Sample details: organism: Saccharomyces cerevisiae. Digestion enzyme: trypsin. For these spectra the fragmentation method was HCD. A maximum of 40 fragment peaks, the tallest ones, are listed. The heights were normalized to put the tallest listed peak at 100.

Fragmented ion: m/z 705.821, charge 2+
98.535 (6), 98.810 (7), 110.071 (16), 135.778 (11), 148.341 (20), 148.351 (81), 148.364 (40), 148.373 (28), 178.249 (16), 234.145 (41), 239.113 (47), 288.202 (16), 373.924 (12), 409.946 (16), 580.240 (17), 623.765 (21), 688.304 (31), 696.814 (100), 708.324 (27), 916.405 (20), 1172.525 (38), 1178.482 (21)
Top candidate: HTANAAHSSQGDSK
Probability: 90%
Next best: none in contention
Modified residues: none; Calculated monoisotopic mass: 1409.6284 Da; Share of listed intensity explained: 52%; Measured neutral mass: 1409.627 Da; Stretches of unproven order: H1-T2, A3-A5, A6-H7, S8-D12, S13-K14
Annotated peaks:
110.07 H immonium
234.15 y2
239.11 b2
580.24 b12-H2O++
623.77 b13-H2O++
696.81 prec-H2O++
708.32 y7
916.41 y9
1172.53 y12